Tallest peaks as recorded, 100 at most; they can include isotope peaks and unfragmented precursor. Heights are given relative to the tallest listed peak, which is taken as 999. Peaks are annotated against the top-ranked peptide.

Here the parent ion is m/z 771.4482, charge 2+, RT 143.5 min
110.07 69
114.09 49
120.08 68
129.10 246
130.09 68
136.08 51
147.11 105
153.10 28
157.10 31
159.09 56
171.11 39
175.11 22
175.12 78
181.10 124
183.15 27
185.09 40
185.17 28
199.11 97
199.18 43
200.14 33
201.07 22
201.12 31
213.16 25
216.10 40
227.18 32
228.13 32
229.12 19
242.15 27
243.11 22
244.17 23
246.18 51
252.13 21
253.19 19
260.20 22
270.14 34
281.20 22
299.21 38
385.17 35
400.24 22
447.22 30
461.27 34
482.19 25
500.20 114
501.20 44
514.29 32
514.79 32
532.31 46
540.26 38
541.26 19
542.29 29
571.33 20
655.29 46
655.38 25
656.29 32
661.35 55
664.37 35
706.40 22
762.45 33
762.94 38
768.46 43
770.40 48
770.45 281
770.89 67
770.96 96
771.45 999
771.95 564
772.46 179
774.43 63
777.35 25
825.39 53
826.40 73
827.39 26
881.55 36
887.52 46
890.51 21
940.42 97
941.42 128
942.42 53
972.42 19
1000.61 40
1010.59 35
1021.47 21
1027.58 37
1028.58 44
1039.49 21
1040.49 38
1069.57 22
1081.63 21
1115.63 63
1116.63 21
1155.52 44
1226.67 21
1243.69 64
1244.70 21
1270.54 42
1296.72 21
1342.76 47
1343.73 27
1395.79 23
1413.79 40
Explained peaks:
- y_1-H2O, 129.10
- y_1-NH3, 130.09
- y_1, 147.11
- b_2, 200.14
- y_2, 246.18
- b_3-H2O, 281.20
- b_3, 299.21
- y_4, 461.27
- y_5, 532.31
- b_5, 542.29
- b_6, 655.38
- y_6, 661.35
- parent-H2O++, 762.45
- parent-NH3++, 762.94
- b_7, 768.46
- parent++, 771.45
- parent++ 13C, 771.95
- parent++ 13C2, 772.46
- y_7, 774.43
- b_8, 881.55
- y_8, 887.52
- y_9, 1000.61
- b_9, 1010.59
- b_10, 1081.63
- y_10, 1115.63
- y_10 13C, 1116.63
- y_11-NH3, 1226.67
- y_11, 1243.69
- y_11 13C, 1244.70
- b_12, 1296.72
- y_12, 1342.76
- b_13, 1395.79
- y_13, 1413.79
Shortlist:
#1 KAVQDLLLEASQVK, confident, 99%
Modifications: none; Calculated mass: 1540.8825 Da; Error: -0.4 ppm; Intensity explained: 51%; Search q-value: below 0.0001; Organism: Drosophila melanogaster; Neutral mass: 1540.882 Da; Stretches of unproven order: S11-Q12

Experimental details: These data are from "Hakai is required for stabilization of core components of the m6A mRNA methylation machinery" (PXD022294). The sample material stems from Drosophila melanogaster. Digestion of the proteins employed trypsin. These are HCD spectra acquired on Q Exactive Plus.